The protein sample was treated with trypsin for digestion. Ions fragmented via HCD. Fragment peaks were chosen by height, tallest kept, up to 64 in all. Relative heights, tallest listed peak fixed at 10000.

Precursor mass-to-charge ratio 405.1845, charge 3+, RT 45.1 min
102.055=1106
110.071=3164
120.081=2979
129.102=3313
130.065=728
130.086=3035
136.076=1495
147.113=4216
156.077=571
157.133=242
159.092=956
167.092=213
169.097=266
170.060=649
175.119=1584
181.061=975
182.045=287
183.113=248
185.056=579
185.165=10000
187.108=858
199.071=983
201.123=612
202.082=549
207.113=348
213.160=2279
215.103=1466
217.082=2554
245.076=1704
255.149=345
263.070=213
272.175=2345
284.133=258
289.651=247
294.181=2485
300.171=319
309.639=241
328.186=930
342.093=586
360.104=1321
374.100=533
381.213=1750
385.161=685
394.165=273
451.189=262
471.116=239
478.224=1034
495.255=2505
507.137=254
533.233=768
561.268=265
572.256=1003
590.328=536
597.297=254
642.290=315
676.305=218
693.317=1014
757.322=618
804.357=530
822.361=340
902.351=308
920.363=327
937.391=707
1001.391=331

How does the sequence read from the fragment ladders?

Precursor m/z 405.1845, charge 3+, neutral mass 1212.532 Da.

y-ion series, C-terminus onward, starting at 19.018 (water plus a proton):
y1 147.113: +128.095 = K
y2 294.181: +147.068 = F
y3 381.213: +87.032 = S
y4 495.255: +114.042 = N
y5 642.290: +147.035 = M(+15.99)
y6 757.322: +115.032 = D
y8 1001.391: +244.069 = a gap, perhaps D + E, or M(+15.99) + P
From the end of the y ladder to the whole peptide (MH+): 212.15 = a gap, perhaps L/I + V

b series | from N-terminus | start H+ (1.007):
b2 213.160: +212.153 = a gap, perhaps L/I + V
b3 328.186: +115.026 = D
b5 572.256: +244.070 = a gap, perhaps D + E, or M(+15.99) + P
b(n) 920.363: +348.107 = an unread stretch
Subtract the last b ion from the whole peptide (MH+, less water): 275.17 = a gap, perhaps F + K

From b 328.186, y 757.322 and the neutral mass: 129.04 = E

Result: (212.153 Da)DEDM[Oxidation]NSFK, incomplete where a mass is shown.

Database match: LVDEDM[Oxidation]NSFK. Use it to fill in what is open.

The gap of 212.153 is LV, calculated 212.152.
Total: 1212.533 Da calculated, 1212.532 Da from the precursor.

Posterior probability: 99%
Peak labels:
- Imm-E, 102.055
- Imm-F, 120.081
- y1-H2O, 129.102
- y1-NH3, 130.086
- y1, 147.113
- a2, 185.165
- int. VD-CO, 187.108
- int. NS, 202.082
- b2, 213.160
- int. VD, 215.103
- int. DE-CO, 217.082
- int. DE, 245.076
- int. DM[Oxidation], 263.070
- y2, 294.181
- b3, 328.186
- int. DED-H2O, 342.093
- int. DED, 360.104
- y3, 381.213
- y4-NH3, 478.224
- y4, 495.255
- int. DEDM[Oxidation], 507.137
- b5, 572.256
- y5, 642.290
- y6-CH4SO, 693.317
- y6, 757.322
- y7-CH4SO, 822.361
- b8-H2O, 902.351
- b8, 920.363
- y8-CH4SO, 937.391
- y8, 1001.391